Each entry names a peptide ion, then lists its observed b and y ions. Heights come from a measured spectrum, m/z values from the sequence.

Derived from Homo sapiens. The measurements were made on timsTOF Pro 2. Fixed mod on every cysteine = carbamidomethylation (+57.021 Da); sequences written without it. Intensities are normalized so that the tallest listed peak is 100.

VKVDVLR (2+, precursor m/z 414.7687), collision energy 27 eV
288.2030	51	y2
387.2714	38	y3
502.2984	100	y4
601.3668	88	y5
729.4617	45	y6

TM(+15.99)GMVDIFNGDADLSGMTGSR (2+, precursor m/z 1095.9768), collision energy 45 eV
249.0904	71	b2
262.1510	66	y2
319.1725	32	y3
420.2201	64	y4
437.1523	21	b4
536.2207	62	b5
551.2606	56	y5
608.2820	74	y6
651.2477	35	b6
695.3141	55	y7
764.3317	46	b7
808.3982	54	y8
911.4001	52	b8
923.4251	44	y9
994.4622	33	y10
1025.4431	9	b9
1109.4891	48	y11
1166.5106	30	y12
1197.4915	43	b11
1280.5536	50	y13
1383.5555	100	b13
1427.6219	42	y14
1655.7330	36	y16

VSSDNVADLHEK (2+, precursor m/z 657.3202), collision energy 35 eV
389.1667	36	b4
413.2143	46	y3
503.2096	46	b5
526.2984	14	y4
602.2780	35	b6
641.3253	30	y5
673.3151	27	b7
712.3624	100	y6
811.4308	8	y7
925.4738	30	y8
1040.5007	44	y9
1127.5327	36	y10
1167.5277	23	b11
1214.5648	21	y11

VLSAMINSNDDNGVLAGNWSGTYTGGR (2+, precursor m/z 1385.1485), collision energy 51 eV
289.1619	82	y3
390.2096	66	y4
502.2694	26	b5
615.3535	100	b6
1155.5178	23	y11
1160.5253	38	b11
1430.6580	33	b14

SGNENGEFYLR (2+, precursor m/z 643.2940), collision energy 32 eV
259.1037	26	b3
288.2030	38	y2
388.1463	51	b4
451.2664	50	y3
502.1892	50	b5
559.2107	38	b6
598.3348	57	y4
688.2533	67	b7
727.3774	51	y5
784.3988	97	y6
898.4418	100	y7
1027.4844	65	y8
1141.5272	18	y9